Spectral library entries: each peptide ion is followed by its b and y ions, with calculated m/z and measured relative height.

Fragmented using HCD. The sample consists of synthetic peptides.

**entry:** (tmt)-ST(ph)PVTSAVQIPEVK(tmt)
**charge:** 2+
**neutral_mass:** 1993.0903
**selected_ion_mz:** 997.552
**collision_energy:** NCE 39
     Ion m/z      rel_int   Annotation
    317.2022          130           b1
    376.2757          330           y1
    475.3441          240           y2
    498.2162          150           b2
    604.3867           30           y3
    694.3374           30           b4
    701.4395         1000           y4
    814.5236          110           y5
    942.5822           70           y6
   1041.6505           30           y7
   1052.5227           30           b8
   1112.6876           20           y8
   1180.5812           20           b9
   1199.7197           30           y9
   1300.7673           20          y10
   1496.8885           40          y12

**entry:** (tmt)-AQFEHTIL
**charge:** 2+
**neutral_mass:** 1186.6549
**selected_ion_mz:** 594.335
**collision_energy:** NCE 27
     Ion m/z      rel_int   Annotation
    245.1860           30           y2
    346.2336           20           y3
    421.7216          390         b5++
    429.2659           10           b2
    472.2454         1000         b6++
    483.2926           20           y4
    528.7874          340         b7++
    576.3343           50           b3
    705.3769          170           b4
    842.4358           80           b5
    943.4835           20           b6

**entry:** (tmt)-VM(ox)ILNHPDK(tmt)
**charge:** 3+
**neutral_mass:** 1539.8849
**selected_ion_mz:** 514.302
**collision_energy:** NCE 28
     Ion m/z      rel_int   Annotation
    294.6814          425         y3++
    329.2386           38           b1
    363.2108          137         y4++
    376.2757          250           y1
    420.2323           25         y5++
    476.2740           38           b2
    477.2756          213         b6++
    491.3027          150           y2
    533.3163           12         y7++
    588.3555         1000           y3
    589.3581          513           b3
    702.4421           62           b4
    725.4144           12           y4
    816.4851          225           b5
    839.4573           12           y5
    953.5440           50           b6

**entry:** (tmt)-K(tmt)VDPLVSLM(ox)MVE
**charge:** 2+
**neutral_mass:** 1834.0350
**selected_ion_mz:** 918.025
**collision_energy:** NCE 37
     Ion m/z      rel_int   Annotation
    148.0604           45           y1
    247.1288           76           y2
    555.8680          591         b6++
    587.4281          182           b1
    599.3840         1000         b7++
    655.9260          348         b8++
    686.4965           91           b2
    729.4437          227         b9++
    801.5234          651           b3
    898.5762           15           b4
   1011.6603          136           b5
   1110.7288          121           b6
   1197.7607           76           b7
   1310.8448           30           b8

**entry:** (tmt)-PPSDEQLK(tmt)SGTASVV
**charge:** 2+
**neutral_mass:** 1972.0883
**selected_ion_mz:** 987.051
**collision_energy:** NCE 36
     Ion m/z      rel_int   Annotation
    327.2230           90           b1
    511.3078           80           b3
    626.3347          930           b4
    677.3926          530         b8++
    720.9086          240         b9++
    749.4193          190        b10++
    755.3773          180           b5
    799.9431          590        b11++
    835.4617          580        b12++
    878.9777         1000        b13++
    883.4359          230           b6
    928.5119          410        b14++
    977.5829          230           y8
    996.5200          190           b7
   1090.6670          100           y9
   1218.7255           60          y10
   1347.7681          220          y11
   1646.8799          110          y14

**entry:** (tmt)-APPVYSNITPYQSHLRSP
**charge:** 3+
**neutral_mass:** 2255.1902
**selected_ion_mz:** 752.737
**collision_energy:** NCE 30
     Ion m/z      rel_int   Annotation
    116.0706           70           y1
    203.1026           10           y2
    301.2073          150           b1
    359.2037           90           y3
    398.2601           50           b2
    412.7223           20         y7++
    472.2878           60           y4
    494.2540           40         y8++
    542.7803          520         y9++
    593.3042          150        y10++
    594.3813          700           b4
    609.3467           60           y5
    649.8462           20        y11++
    696.3787          130           y6
    757.4446          220           b5
    824.4373          110           y7
    844.4766          140           b6
    892.9621           20        b14++
    958.5195          390           b7
    978.5023           40        y17++
    987.5007           80           y8
   1071.6036          150           b8
   1084.5535         1000           y9
   1172.6512          110           b9
   1185.6011          340          y10
   1298.6852           40          y11

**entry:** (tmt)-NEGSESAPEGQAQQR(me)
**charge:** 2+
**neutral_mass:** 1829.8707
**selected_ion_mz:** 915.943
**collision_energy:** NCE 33
     Ion m/z      rel_int   Annotation
    189.1346          330           y1
    317.1932           60           y2
    344.2131          340           b1
    445.2518          160           y3
    473.2557          510           b2
    516.2889          100           y4
    530.2772          120           b3
    617.3092          110           b4
    701.3689          370           y6
    746.3518          360           b5
    833.3839          410           b6
    904.4210         1000           b7
    927.4643          620           y8
    998.5014          160           y9
   1085.5334          230          y10
   1130.5164          220           b9
   1187.5377           40          b10
   1214.5760           80          y11
   1301.6080           60          y12
   1315.5963           90          b11
   1358.6295          250          y13
   1386.6334          110          b12
   1487.6721          100          y14
   1514.6920           50          b13
   1642.7506           60          b14

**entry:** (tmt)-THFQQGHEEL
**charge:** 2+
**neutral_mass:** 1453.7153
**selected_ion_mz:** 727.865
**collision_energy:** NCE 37
     Ion m/z      rel_int   Annotation
    132.1019           60           y1
    331.2179          250           b1
    436.2348          320         b5++
    464.7455          510         b6++
    468.2768          520           b2
    527.2460          210           y4
    533.2750          850         b7++
    597.7963          850         b8++
    615.3452          510           b3
    662.3176          560         b9++
    712.3260           70           y6
    743.4038          690           b4
    871.4623          680           b5
    928.4838         1000           b6
   1065.5427           70           b7
   1124.5120           70           y9

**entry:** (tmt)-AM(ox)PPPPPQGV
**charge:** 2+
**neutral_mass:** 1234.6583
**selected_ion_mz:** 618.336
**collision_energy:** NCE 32
     Ion m/z      rel_int   Annotation
    175.1077           48           y2
    301.2073           64           b1
    303.1663           16           y3
    400.2191          127           y4
    448.2427         1000           b2
    497.2718          365           y5
    545.2955          238           b3
    594.3246          127           y6
    642.3483          111           b4
    691.3774           32           y7
    739.4010           48           b5
    788.4301           16           y8
   1061.5651           16           b8

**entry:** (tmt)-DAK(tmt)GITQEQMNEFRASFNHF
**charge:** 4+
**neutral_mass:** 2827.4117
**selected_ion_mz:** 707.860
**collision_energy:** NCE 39
     Ion m/z      rel_int   Annotation
    166.0863          240           y1
    303.1452          600           y2
    345.1971          680           b1
    387.2497          170         b3++
    415.7604          600         b4++
    417.1881           80           y3
    472.3025         1000         b5++
    522.8263          610         b6++
    586.8556          790         b7++
    651.3769          810         b8++
    703.0384          140       b14+++
    715.4062          560         b9++
    726.7174           70       b15+++
    755.7281          260       b16+++
    780.9265          100        b10++
    804.7509          210       b17+++
    830.5136           60           b4
    837.9479          100        b11++
    842.7652          650       b18+++
    902.4692          150        b12++
   1268.5807           60          y10

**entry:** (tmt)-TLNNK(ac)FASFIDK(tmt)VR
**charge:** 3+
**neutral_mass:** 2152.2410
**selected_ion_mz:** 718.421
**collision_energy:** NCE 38
     Ion m/z      rel_int   Annotation
    175.1190          480           y1
    274.1874           70           y2
    316.2263         1000         y3++
    331.2179          270           b1
    373.7397           70         y4++
    421.7503          620         b5++
    430.2818           40         y5++
    444.3019          200           b2
    495.2845           60         b6++
    503.8160           70         y6++
    530.8030           40         b7++
    547.3320          140         y7++
    558.3448          150           b3
    574.3191           30         b8++
    582.8505          160         y8++
    631.4453          250           y3
    656.3848          160         y9++
    672.3878          260           b4
    741.4375           50        y10++
    746.4722          160           y4
    798.4590          130        y11++
    842.4933          460           b5
    855.4805          170        y12++
    859.5563          150           y5
    912.0225          160        y13++
    940.5377          100        b12++
    989.5618          280           b6
    990.0720          240        b13++
   1006.6247          100           y6
   1060.5989          100           b7
   1093.6567          290           y7
   1147.6309          110           b8
   1164.6938          250           y8
   1311.7622          160           y9
   1522.8103           90          b11